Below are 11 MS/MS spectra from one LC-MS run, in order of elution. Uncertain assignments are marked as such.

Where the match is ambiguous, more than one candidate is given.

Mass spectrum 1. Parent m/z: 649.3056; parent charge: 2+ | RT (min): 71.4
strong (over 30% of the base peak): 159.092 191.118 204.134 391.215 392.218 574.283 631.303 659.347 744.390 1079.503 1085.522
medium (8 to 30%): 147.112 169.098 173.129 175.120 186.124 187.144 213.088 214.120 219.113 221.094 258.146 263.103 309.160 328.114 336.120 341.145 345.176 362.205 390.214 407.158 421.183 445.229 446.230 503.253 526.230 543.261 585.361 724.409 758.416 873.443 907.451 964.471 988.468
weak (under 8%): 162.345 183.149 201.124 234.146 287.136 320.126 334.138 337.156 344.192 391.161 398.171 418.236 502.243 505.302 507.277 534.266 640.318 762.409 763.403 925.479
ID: AFN[+0.9840]GYLGPDQSK
Match confidence: 99%
Explained intensity: 42%
Bond coverage: 9 of 11
Order taken from the database: A1-F2, P8-D9
Ions assigned: 147.112 [y1] | 191.118 [a2] | 219.113 [b2] | 234.146 [y2] | 320.126 [int(FN[+0.9840]G)] | 334.138 [b3] | 336.120 [int(N[+0.9840]GY)] | 341.145 [int(PDQ)] | 344.192 [y3-H2O] | 345.176 [y3-NH3] | 362.205 [y3] | 391.161 [b4] | 445.229 [y8-H2O++] | 574.283 [y5] | 631.303 [y6] | 744.390 [y7] | 907.451 [y8] | 964.471 [y9] | 1079.503 [y10]

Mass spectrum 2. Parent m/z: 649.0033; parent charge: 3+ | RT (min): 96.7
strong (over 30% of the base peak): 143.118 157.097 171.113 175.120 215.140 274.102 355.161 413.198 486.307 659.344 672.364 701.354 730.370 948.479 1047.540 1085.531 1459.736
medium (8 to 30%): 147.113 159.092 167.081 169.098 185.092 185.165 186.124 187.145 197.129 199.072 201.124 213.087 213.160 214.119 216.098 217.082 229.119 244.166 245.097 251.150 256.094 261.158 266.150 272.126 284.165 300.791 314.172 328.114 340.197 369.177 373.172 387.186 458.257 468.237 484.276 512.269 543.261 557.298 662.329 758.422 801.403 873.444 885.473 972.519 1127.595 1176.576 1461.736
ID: VGDTIPSVEVFEGEPGK[+57.0215]K
Match confidence: 70%
Next best: other 30%
Ions assigned: 147.113 [y1] | 157.097 [b2] | 256.094 [int(GDT-H2O)] | 272.126 [b3] | 274.102 [int(GDT)] | 340.197 [int(PGK[+57.0215])] | 355.161 [b4-H2O] | 373.172 [b4] | 387.186 [int(GDTI)] | 468.237 [b5-H2O] | 486.307 [y4] | 512.269 [int(PSVEV)] | 672.364 [y6] | 730.370 [y13++] | 801.403 [y7] | 948.479 [y8] | 1047.540 [y9] | 1176.576 [y10] | 1459.736 [y13]

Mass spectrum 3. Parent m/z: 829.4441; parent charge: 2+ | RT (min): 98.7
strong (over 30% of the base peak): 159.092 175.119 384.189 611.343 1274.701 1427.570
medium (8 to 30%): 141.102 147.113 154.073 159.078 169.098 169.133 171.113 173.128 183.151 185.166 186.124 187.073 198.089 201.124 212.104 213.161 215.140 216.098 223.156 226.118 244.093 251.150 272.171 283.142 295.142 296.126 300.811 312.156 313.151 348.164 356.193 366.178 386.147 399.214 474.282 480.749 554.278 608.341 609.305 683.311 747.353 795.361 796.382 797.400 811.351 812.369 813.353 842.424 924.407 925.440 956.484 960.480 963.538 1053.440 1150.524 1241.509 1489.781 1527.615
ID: APNTPDVLEIEFK[+57.0215]K
Match confidence: 35%
Next best: other 65%
Ions assigned: 141.102 [a2] | 147.113 [y1] | 169.098 [b2] | 283.142 [b3] | 295.142 [int(PNT-H2O)] | 312.156 [int(PDV)] | 313.151 [int(PNT)] | 356.193 [a4] | 366.178 [b4-H2O] | 384.189 [b4] | 608.341 [y4] | 1274.701 [y10] | 1489.781 [y12]

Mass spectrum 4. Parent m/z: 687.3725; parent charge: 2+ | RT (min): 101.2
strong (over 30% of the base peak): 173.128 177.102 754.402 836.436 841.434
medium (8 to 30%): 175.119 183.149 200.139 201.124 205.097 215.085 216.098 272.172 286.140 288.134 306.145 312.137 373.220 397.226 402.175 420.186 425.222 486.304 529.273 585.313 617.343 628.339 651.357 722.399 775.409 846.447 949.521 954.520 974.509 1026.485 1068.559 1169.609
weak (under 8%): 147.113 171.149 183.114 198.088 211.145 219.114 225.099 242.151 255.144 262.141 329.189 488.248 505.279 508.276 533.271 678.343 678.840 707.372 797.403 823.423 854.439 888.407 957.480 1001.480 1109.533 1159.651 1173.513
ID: [+26.0157]-MGPLINAPHLER
Match confidence: 85%
Next best: other 15%
Explained intensity: 22%
Bond coverage: 7 of 11
Order taken from the database: M1-G2, P8-E11
Ions assigned: 175.119 [y1] | 215.085 [b2] | 312.137 [b3] | 397.226 [a4] | 425.222 [b4] | 651.357 [y5] | 722.399 [y6] | 836.436 [y7] | 949.521 [y8] | 1159.651 [y10]

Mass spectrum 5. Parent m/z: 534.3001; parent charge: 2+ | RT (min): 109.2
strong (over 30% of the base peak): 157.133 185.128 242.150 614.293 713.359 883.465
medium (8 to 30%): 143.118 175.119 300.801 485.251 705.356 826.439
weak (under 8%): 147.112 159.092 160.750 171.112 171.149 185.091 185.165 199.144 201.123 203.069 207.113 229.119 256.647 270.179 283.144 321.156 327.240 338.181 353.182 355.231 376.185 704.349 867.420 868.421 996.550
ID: ALGLVEFYR
Match confidence: 99%
Explained intensity: 83%
Bond coverage: 8 of 8
Order taken from the database: none
Ions assigned: 143.118 [int(LG-CO)] | 157.133 [a2] | 171.112 [int(LG)] | 175.119 [y1] | 185.128 [b2] | 201.123 [int(VE-CO)] | 229.119 [int(VE)] | 242.150 [b3] | 270.179 [int(GLV)] | 321.156 [y2-NH3] | 327.240 [a4] | 338.181 [y2] | 355.231 [b4] | 376.185 [int(VEF)] | 485.251 [y3] | 614.293 [y4] | 713.359 [y5] | 826.439 [y6] | 883.465 [y7] | 996.550 [y8]

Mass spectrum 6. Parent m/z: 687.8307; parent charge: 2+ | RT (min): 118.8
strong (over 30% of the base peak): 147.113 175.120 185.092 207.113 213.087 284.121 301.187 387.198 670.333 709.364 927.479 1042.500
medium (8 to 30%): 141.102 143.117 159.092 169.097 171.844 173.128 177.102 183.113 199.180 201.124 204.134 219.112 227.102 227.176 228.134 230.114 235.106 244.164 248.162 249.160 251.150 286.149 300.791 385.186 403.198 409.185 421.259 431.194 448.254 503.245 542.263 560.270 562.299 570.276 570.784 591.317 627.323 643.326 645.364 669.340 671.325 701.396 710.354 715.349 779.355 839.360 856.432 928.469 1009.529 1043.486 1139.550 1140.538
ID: YAPDAFFNFPGK selected as M+1
Match confidence: 99%
Explained intensity: 33%
Bond coverage: 10 of 11
Order taken from the database: Y1-A2
Ions assigned: 147.113 [y1] | 204.134 [y2] | 207.113 [a2] | 235.106 [b2] | 301.187 [y3] | 409.185 [int(FFN)] | 431.194 [int(PDAF)] | 448.254 [y4] | 562.299 [y5] | 570.276 [y10++] | 709.364 [y6] | 856.432 [y7] | 927.479 [y8] | 1042.500 [y9] | 1139.550 [y10]

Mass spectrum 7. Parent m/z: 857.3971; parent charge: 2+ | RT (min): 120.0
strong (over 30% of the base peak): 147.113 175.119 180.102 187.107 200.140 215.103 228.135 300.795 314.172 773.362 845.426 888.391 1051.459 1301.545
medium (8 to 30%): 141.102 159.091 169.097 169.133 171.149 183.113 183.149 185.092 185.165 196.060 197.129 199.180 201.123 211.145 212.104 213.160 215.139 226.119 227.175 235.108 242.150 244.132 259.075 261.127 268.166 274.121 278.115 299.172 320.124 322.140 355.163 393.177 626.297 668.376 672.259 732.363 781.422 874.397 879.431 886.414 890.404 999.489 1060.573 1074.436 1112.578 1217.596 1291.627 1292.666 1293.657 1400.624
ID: DVVVSYYN[+0.9840]FYNMAK
Match confidence: 99%
Explained intensity: 33%
Bond coverage: 8 of 13
Order taken from the database: D1-V2, S5-Y6, Y10-A13
Ions assigned: 147.113 [y1] | 187.107 [a2] | 200.140 [y2-H2O] | 201.123 [y2-NH3] | 215.103 [b2] | 314.172 [b3] | 626.297 [y5] | 773.362 [y6] | 888.391 [y7] | 1051.459 [y8] | 1301.545 [y10] | 1400.624 [y11]

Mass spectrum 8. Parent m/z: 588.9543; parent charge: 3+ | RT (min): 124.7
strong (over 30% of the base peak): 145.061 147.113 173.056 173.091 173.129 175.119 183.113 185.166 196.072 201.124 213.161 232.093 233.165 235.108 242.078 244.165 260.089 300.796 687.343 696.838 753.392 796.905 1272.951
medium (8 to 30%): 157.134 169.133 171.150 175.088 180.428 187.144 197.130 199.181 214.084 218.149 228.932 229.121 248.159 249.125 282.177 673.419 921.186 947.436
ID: DGSIDLVINLPNNNTK plus a calcium ion in place of two protons (+37.947 Da), site not determined
Match confidence: 40%
Next best: other 60%
Ions assigned: 145.061 [a2] | 147.113 [y1] | 173.056 [b2] | 173.091 [y3-NH3++] | 173.129 [int(SI-CO)] | 183.113 [int(SI-H2O)] | 185.166 [int(LV-CO)] | 201.124 [int(SI)] | 213.161 [int(LV)] | 232.093 [a3] | 242.078 [b3-H2O] | 248.159 [y2] | 260.089 [b3] | 687.343 [y6] | 696.838 [y12++] | 753.392 [y13++] | 796.905 [y14++]

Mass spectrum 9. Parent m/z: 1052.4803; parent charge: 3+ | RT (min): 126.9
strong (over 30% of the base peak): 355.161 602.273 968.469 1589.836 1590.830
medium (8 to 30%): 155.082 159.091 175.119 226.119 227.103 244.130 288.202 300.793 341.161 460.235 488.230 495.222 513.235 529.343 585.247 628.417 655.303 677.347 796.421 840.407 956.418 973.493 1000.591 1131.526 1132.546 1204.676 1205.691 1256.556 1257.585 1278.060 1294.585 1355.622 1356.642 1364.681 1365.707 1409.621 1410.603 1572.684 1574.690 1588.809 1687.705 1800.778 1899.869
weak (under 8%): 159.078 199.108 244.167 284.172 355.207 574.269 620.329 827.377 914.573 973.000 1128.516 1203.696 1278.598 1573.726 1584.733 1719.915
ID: PGWFNPQETAQVLDYDYYGAYGHQAHK
Match confidence: 99%
Explained intensity: 46%
Bond coverage: 20 of 26
Order taken from the database: P1-G2, P6-Q7, T9-A10, G19-A20, H23-Q24, H26-K27
Ions assigned: 155.082 [b2] | 159.091 [Imm-W] | 284.172 [y2] | 341.161 [b3] | 355.161 [int(PQE)] | 355.207 [y3] | 460.235 [a4] | 488.230 [b4] | 585.247 [b5-NH3] | 602.273 [b5] | 620.329 [y5] | 655.303 [int(PQETAQ)] | 677.347 [y6] | 827.377 [b7] | 840.407 [y7] | 956.418 [b8] | 968.469 [y9] | 1128.516 [b10] | 1131.526 [y10] | 1256.556 [b11] | 1294.585 [y11] | 1355.622 [b12] | 1409.621 [y12] | 1572.684 [y13] | 1687.705 [y14] | 1800.778 [y15] | 1899.869 [y16]

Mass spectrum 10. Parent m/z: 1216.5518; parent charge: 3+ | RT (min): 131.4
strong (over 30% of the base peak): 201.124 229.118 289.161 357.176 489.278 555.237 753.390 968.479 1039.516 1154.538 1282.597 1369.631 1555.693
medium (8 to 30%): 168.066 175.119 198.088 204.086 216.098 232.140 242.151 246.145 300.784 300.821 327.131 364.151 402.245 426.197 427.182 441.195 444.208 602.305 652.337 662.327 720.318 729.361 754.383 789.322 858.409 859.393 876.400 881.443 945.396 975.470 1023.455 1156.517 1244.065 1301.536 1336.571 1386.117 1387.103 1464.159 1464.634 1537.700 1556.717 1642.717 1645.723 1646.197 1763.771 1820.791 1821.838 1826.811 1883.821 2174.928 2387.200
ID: DLQSEFGVVADSHSSGFGPSSWSQDASQTYSLGGR selected as M+1
Match confidence: 99%
Explained intensity: 77%
Bond coverage: 24 of 34
Order taken from the database: D1-L2, G7-V8, A10-F17, P19-S20
Ions assigned: 175.119 [y1] | 198.088 [int(QS-H2O)] | 201.124 [a2] | 216.098 [int(QS)] | 229.118 [b2] | 232.140 [y2] | 242.151 [int(LQ)] | 289.161 [y3] | 357.176 [b3] | 364.151 [int(SEF)] | 402.245 [y4] | 426.197 [b4-H2O] | 427.182 [b4-NH3] | 444.208 [b4] | 489.278 [y5] | 555.237 [b5-H2O] | 652.337 [y6] | 720.318 [b6] | 753.390 [y7] | 858.409 [b8-H2O] | 859.393 [b8-NH3] | 876.400 [b8] | 881.443 [y8] | 968.479 [y9] | 975.470 [b9] | 1039.516 [y10] | 1154.538 [y11] | 1282.597 [y12] | 1336.571 [y26++] | 1369.631 [y13] | 1386.117 [y27++] | 1464.159 [y29++] | 1537.700 [y30++] | 1555.693 [y14] | 1642.717 [y15] | 1645.723 [y32++] | 1763.771 [b17] | 1820.791 [b18] | 1826.811 [y17] | 1883.821 [y18]

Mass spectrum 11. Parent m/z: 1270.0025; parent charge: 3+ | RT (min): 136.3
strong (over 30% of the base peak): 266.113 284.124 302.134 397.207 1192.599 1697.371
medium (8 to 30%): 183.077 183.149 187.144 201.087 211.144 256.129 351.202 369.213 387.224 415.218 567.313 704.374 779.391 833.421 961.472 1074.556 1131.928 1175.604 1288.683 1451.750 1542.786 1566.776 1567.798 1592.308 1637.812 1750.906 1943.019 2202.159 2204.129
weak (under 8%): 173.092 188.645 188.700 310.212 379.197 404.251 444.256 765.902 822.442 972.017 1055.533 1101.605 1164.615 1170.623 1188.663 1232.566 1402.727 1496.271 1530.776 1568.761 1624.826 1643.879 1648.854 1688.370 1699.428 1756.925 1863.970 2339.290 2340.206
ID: EATIPIVN[-17.0265]GLSDLYHPIQILADYLTLQEHYGSLK
Match confidence: 60%
Next best: other 40%
Ions assigned: 173.092 [a2] | 183.077 [b2-H2O] | 183.149 [int(IP-CO)] | 201.087 [b2] | 211.144 [int(IP)] | 284.124 [b3-H2O] | 302.134 [b3] | 310.212 [int(PIV)] | 387.224 [y4-NH3] | 397.207 [b4-H2O] | 404.251 [y4] | 415.218 [b4] | 567.313 [y5] | 704.374 [y6] | 833.421 [y7] | 961.472 [y8] | 1074.556 [y9] | 1101.605 [y19++] | 1170.623 [b22-NH3++] | 1175.604 [y10] | 1288.683 [y11] | 1451.750 [y12] | 1542.786 [y27++] | 1566.776 [y13] | 1592.308 [y28++] | 1637.812 [y14] | 1648.854 [y29++] | 1688.370 [y30-H2O++] | 1697.371 [y30++] | 1750.906 [y15] | 1863.970 [y16] | 2202.159 [y19] | 2340.206 [b22-NH3]

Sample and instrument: Source organism: Rattus norvegicus. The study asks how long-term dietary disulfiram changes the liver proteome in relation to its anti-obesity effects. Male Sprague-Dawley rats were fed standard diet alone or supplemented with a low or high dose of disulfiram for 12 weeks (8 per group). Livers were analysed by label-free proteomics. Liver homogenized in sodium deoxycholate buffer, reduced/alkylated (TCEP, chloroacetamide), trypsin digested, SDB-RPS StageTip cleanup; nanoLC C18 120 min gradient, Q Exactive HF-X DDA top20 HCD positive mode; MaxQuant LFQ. Sample details: strain: Sprague-Dawley; material: liver; treatment: disulfiram; dose: 100 mg/kg body weight; medium: standard diet; time: 12 weeks. Digested with trypsin. Fragmentation technique: HCD.